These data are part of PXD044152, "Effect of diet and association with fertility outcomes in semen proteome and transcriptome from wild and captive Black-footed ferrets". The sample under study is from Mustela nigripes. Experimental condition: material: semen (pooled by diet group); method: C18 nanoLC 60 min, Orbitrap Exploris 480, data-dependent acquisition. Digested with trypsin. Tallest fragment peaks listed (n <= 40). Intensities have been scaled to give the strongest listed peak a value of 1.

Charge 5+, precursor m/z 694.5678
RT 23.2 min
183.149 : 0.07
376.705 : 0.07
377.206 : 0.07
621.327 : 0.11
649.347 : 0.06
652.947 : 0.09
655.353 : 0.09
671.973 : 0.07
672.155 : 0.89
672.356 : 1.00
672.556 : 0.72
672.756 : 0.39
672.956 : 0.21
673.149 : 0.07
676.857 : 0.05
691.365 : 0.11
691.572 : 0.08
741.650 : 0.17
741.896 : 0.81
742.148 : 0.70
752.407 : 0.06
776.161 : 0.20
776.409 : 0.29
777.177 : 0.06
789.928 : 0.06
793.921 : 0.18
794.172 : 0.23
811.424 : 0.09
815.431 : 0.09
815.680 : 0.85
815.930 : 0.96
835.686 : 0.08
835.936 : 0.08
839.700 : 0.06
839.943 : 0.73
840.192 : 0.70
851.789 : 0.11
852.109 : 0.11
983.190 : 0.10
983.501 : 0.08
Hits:
- LPSAHPSARPPWYFQRPPRPPPPSPPASQPR - 55%
Precursor neutral mass: 3467.803 Da
Peak annotations: y6 = 655.35, y7 +P = 752.41, y7++ = 376.71, b12++ = 649.35, b7-H2O = 672.36, a2 = 183.15